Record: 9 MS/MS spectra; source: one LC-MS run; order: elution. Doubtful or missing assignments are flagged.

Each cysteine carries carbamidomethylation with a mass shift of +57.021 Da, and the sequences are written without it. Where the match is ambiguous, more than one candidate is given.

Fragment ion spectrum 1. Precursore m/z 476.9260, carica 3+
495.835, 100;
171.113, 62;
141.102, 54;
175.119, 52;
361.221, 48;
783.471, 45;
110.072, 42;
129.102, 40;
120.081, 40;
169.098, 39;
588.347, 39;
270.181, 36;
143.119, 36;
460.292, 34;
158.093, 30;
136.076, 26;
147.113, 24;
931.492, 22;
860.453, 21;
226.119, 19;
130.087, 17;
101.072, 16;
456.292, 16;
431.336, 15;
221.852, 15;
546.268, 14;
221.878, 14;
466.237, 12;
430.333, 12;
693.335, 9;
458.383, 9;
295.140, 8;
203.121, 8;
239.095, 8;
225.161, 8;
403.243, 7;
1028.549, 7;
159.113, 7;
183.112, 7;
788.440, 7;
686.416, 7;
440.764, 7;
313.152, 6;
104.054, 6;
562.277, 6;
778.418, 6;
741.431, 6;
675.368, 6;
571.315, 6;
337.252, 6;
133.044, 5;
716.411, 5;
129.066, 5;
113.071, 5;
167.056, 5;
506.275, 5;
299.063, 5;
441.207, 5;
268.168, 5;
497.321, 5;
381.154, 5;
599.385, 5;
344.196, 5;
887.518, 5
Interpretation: VAVMPAGSQQVSVR (confidence 99%)
Formula: C60H105N19O19S | Calculated monoisotopic mass: 1427.7555 Da | Backbone bonds with an ion: 10 of 13 | From protein: Starch-binding domain-containing protein 1 (STBD1, O95210) | Measured neutral mass: 1427.756 Da
Peak labels: y1 +R 175.119, y3 +SV 361.221, y4 +V 460.292, y5 +Q 588.347, y6 +Q 716.411, y8 +GS 860.453, y9 +A 931.492, y10 +P 1028.549, b2 +VA 171.113, b3 +V 270.181, y1-17 158.093, y3-17 344.196, y5-17 571.315, a2 143.119, int PAG 226.119, int PAGS 313.152, int PAGSQ 441.207, imm(Q) 101.072, imm(M) 104.054

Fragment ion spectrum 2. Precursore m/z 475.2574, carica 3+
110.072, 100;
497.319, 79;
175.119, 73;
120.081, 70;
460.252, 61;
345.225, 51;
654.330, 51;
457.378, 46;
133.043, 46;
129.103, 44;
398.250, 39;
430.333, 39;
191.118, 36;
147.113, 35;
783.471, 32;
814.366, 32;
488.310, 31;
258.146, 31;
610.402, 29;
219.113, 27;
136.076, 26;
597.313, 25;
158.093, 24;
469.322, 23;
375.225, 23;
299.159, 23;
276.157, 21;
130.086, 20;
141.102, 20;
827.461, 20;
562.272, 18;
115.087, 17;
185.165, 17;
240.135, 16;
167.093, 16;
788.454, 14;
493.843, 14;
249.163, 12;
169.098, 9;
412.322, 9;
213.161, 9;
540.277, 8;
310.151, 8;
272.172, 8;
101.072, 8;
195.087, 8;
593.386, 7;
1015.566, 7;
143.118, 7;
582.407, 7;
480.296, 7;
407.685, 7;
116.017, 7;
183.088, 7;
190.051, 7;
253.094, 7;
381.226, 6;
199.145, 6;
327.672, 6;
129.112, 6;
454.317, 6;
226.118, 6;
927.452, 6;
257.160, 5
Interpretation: [+43.0058]-RVVVLCGHDAVR (confidence 99%)
Formula: C59H102N22O17S | Calculated monoisotopic mass: 1422.7514 Da | Backbone bonds with an ion: 8 of 11 | Measured neutral mass: 1422.750 Da
Peak labels: y1 +R 175.119, y3 +AV 345.225, y4 +D 460.252, y5 +H 597.313, y5^2 299.159, y6 +G 654.330, y6^2 327.672, y7 +C 814.366, y7^2 407.685, y8 +L 927.452, b3 +[+43.0058]-RVV 398.250, b4 +V 497.319, b4^2 249.163, b5 +L 610.402, b7 +CG 827.461, b9^2 +HD 540.277, y1-17 158.093, y2-17 257.160, b3-17 381.226, b3-17^2 191.118, b4-17 480.296, b5-17 593.386, a4 469.322, a5 582.407, int GH-28 167.093, int VL-28 185.165, int GH 195.087, int VV 199.145, int VL 213.161, int HD 253.094, imm(H) 110.072, imm(R) 129.112, imm(C(cam)) 133.043

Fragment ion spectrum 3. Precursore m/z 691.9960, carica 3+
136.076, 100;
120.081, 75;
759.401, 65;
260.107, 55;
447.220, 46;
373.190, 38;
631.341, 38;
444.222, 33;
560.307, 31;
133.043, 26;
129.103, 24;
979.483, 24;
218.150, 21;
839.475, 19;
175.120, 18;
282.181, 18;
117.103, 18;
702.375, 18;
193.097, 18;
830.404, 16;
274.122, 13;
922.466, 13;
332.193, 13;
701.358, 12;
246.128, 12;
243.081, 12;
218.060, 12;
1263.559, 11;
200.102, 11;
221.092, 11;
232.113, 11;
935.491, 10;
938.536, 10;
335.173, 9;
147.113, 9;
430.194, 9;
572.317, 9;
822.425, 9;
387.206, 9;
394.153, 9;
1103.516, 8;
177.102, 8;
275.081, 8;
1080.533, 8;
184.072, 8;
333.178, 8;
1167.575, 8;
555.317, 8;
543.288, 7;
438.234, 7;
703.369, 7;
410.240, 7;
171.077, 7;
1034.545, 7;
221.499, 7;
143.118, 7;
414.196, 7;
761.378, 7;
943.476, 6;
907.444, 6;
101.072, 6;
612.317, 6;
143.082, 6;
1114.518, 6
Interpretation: VCLLGCGFSTGYGAAIN[+0.9840]NAK (confidence 55%) / VCLLGCGFSTGYGAAINN[+0.9840]AK (confidence 40%)
The fragments leave the site open.
From protein: All-trans-retinol dehydrogenase [NAD(+)] ADH4 (ADH4, P08319) | Measured neutral mass: 2072.966 Da
Peak labels (first sequence): y1 +K 147.113, y2 +A 218.150, y3 +N 332.193, y4 +N[+0.9840] 447.220, y5 +I 560.307, y6 +A 631.341, y7 +A 702.375, y8 +G 759.401, y9 +Y 922.466, y10 +G 979.483, y11 +T 1080.533, y12 +S 1167.575, b2 +VC 260.107, b3 +L 373.190, y1-18 129.103, y4-17 430.194, a2 232.113, int AA 143.082, int GY-28 193.097, int GAA 200.102, int GC 218.060, int GY 221.092, int CL-28 246.128, int CL 274.122, int GCG 275.081, int CLL 387.206, int AIN[+0.9840]N 414.196, imm(F) 120.081, imm(C(cam)) 133.043, imm(Y) 136.076

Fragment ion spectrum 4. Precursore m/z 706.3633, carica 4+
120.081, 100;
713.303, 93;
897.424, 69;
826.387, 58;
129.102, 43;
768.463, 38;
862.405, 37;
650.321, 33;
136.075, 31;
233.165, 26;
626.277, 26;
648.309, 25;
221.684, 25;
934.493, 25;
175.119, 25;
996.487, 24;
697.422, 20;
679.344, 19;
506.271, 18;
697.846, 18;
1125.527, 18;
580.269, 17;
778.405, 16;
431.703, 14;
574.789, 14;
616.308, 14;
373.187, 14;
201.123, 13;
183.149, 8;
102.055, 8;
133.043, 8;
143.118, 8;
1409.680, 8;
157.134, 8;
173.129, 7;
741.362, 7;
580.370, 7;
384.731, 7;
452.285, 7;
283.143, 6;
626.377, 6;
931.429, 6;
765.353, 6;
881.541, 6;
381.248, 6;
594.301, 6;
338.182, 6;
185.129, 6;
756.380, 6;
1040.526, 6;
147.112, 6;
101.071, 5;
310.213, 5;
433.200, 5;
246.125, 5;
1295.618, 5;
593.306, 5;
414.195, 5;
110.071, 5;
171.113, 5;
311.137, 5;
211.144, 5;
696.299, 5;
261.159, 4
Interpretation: STKPIVAAINGSCLGGGLEVAISCQYR isolated at M+1 (confidence 60%) / STKPIVAAIN[+0.9840]GSCLGGGLEVAISCQYR (confidence 30%)
Either deamidation, or the instrument picked a heavier isotope.
From protein: Trifunctional enzyme subunit alpha, mitochondrial (HADHA, P40939) | Measured neutral mass: 2821.424 Da (M+1 peak)
Peak labels (first sequence): y1 +R 175.119, y2 +Y 338.182, y4 +CQ 626.277, y5 +S 713.303, y6 +I 826.387, y7 +A 897.424, y8 +V 996.487, y9 +E 1125.527, y11 +GL 1295.618, y13 +GG 1409.680, b6 626.377, b7 +A 697.422, b8 +A 768.463, b8^2 384.731, b9 +I 881.541, int VA-28 143.118, int AI-28 157.134, int VA 171.113, int IS-28 173.129, int PI-28 183.149, int AI 185.129, int IS 201.123, int PI 211.144, int PIV 310.213, int PIVA 381.248, int PIVAA 452.285, imm(Q) 101.071, imm(E) 102.055, imm(C(cam)) 133.043, imm(Y) 136.075

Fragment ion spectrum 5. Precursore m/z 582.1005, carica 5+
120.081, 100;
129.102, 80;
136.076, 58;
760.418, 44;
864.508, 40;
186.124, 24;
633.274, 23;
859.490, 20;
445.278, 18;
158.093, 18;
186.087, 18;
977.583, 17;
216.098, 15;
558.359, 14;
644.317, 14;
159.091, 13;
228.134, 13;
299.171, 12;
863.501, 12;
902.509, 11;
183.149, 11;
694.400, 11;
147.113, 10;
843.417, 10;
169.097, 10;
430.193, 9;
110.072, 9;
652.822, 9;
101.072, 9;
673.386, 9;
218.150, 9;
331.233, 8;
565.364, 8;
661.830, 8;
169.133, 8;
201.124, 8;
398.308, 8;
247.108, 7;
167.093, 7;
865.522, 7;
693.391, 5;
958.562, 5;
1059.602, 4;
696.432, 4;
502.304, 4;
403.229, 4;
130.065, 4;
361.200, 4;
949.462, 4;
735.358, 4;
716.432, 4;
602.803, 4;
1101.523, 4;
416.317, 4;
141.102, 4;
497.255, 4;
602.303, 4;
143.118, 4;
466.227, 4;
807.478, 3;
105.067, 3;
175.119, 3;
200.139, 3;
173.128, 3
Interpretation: GKPVYHFFGTSTFSQYTVVSDINLAK (confidence 99%)
Formula: C136H200N32O39 | Calculated monoisotopic mass: 2905.4650 Da | Backbone bonds with an ion: 13 of 25 | From protein: All-trans-retinol dehydrogenase [NAD(+)] ADH4 (ADH4, P08319) | Measured neutral mass: 2905.466 Da
Peak labels: y1 +K 147.113, y2 +A 218.150, y3 +L 331.233, y4 +N 445.278, y5 +I 558.359, y6 +D 673.386, y7 +S 760.418, y8 +V 859.490, y9 +V 958.562, y10 +T 1059.602, b2 +GK 186.124, b12^2 661.830, b13^2 +F 735.358, y1-18 129.102, y2-18 200.139, y2-17 201.124, b2-17 169.097, b11-18^2 602.303, b11-17^2 602.803, b12-18^2 652.822, int SQ 216.098, int IN 228.134, int NLA 299.171, int SDIN 430.193, int PVYH 497.255, int PVYHF 644.317, imm(Q) 101.072, imm(H) 110.072, imm(F) 120.081, imm(Y) 136.076

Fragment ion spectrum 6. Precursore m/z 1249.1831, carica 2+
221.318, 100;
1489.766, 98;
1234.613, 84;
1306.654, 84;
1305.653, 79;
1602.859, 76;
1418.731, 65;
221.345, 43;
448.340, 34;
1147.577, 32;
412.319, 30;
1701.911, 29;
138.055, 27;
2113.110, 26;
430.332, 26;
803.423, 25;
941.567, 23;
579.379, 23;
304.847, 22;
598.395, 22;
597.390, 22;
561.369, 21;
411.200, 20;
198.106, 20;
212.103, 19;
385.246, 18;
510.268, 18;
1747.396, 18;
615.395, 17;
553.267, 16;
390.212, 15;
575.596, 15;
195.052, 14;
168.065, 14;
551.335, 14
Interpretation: LALSPNAQVLALASGSSIHLYNTR isolated at M+1 (confidence 85%)
Formula: C110H182N32O34 | Calculated monoisotopic mass: 2495.3496 Da | Backbone bonds with an ion: 11 of 23 | From protein: Transducin beta-like protein 2 (TBL2, Q9Y4P3) | Measured neutral mass: 2496.352 Da (M+1 peak)
Peak labels: y3 +NTR 390.212, y4 +Y 553.267, y6 +HL 803.423, y10 1147.577, y11 +S 1234.613, y12 +A 1305.653, y13 +L 1418.731, y14 +A 1489.766, y15 +L 1602.859, y16 +V 1701.911, b4 385.246, int PN 212.103, int PNAQ 411.200, int PNAQV 510.268, y12+i 1306.654

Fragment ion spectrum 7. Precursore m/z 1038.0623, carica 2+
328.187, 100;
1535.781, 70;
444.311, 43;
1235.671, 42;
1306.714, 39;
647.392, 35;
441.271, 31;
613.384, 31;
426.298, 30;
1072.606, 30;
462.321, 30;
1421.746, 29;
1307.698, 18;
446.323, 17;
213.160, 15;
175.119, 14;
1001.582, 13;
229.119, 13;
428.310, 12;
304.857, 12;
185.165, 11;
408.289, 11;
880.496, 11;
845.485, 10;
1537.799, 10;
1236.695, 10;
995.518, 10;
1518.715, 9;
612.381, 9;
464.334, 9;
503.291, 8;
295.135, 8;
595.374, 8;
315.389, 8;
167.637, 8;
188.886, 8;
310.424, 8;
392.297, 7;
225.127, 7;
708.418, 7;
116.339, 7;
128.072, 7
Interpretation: LDVLVNN[+0.9840]AYAGVQTILNTR (confidence 98%)
Formula: C91H151N25O30 | Calculated monoisotopic mass: 2074.1059 Da | Backbone bonds with an ion: 12 of 18 | From protein: Dehydrogenase/reductase SDR family member 1 (DHRS1, Q96LJ7) | Measured neutral mass: 2074.110 Da
Peak labels: y1 +R 175.119, y4 +LNT 503.291, y7 +QTI 845.485, y9 +GV 1001.582, y10 +A 1072.606, y11 +Y 1235.671, y12 +A 1306.714, y13 +N[+0.9840] 1421.746, y14 +N 1535.781, b2 +LD 229.119, b3 +V 328.187, b4 +L 441.271, int VL-28 185.165, int VL 213.160

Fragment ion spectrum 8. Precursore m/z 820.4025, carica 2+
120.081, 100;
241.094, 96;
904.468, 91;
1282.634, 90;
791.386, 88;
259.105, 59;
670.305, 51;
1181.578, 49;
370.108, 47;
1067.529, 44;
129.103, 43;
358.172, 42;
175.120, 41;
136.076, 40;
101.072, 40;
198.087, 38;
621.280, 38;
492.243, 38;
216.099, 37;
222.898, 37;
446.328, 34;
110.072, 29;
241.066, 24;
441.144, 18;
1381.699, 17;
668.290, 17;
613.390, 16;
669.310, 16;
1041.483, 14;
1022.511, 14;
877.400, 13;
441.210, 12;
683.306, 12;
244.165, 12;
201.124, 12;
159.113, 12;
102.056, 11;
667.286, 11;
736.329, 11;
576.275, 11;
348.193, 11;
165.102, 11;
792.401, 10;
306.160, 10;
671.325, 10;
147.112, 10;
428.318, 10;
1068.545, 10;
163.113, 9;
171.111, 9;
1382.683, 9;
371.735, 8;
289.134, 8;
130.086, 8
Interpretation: [+43.0058]-SQVTNYLGIEWMR (confidence 99%)
Formula: C72H110N20O22S | Calculated monoisotopic mass: 1638.7824 Da | Backbone bonds with an ion: 10 of 12 | From protein: Glycine amidinotransferase, mitochondrial (GATM, P50440) | Measured neutral mass: 1638.790 Da
Peak labels: y1 +R 175.120, y2 +M 306.160, y3 +W 492.243, y4 +E 621.280, y6 +GI 791.386, y7 +L 904.468, y8 +Y 1067.529, y9 +N 1181.578, y10 +T 1282.634, y11 +V 1381.699, b2 +[+43.0058]-SQ 259.105, b3 +V 358.172, b6 +TNY 736.329, y2-17 289.134, b2-18 241.094, b4-18 441.210, int LG 171.111, int TN-18 198.087, int VT 201.124, int TN 216.099, imm(Q) 101.072, imm(E) 102.056, imm(Y) 136.076

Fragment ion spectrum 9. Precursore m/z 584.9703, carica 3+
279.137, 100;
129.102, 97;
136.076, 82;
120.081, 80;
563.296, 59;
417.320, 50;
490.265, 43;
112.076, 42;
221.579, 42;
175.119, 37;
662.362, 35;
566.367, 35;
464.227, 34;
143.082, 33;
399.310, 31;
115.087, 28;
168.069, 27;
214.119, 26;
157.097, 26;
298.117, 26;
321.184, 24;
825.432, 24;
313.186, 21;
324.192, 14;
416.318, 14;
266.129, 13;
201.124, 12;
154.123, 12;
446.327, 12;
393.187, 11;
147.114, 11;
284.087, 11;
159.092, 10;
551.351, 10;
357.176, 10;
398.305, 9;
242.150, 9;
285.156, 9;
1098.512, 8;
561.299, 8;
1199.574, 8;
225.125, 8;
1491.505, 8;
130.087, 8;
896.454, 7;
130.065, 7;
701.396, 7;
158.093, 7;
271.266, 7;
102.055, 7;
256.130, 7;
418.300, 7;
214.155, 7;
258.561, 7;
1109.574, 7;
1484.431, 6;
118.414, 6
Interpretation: [+43.0058]-IGVQLTDSAYVVASMR (confidence 99%)
Formula: C75H125N21O25S | Calculated monoisotopic mass: 1751.8876 Da | Backbone bonds with an ion: 12 of 15 | From protein: Phosphoenolpyruvate carboxykinase [GTP], mitochondrial (PCK2, Q16822) | Measured neutral mass: 1751.889 Da
Peak labels: y1 +R 175.119, y3 +SM 393.187, y4 +A 464.227, y5 +V 563.296, y6 +V 662.362, y7 +Y 825.432, y8 +A 896.454, y10 +DS 1098.512, y11 +T 1199.574, b1 +[+43.0058]-I 157.097, b2 +G 214.119, b3 +V 313.186, y1-17 158.093, a1 129.102, int GVQ 285.156, imm(Y) 136.076

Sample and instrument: The sample was sourced from Homo sapiens. Experimental condition: material: liver tissue; method: LC-MS/MS, Q Exactive HF. Cleaved with trypsin. Ion dissociation was performed by HCD.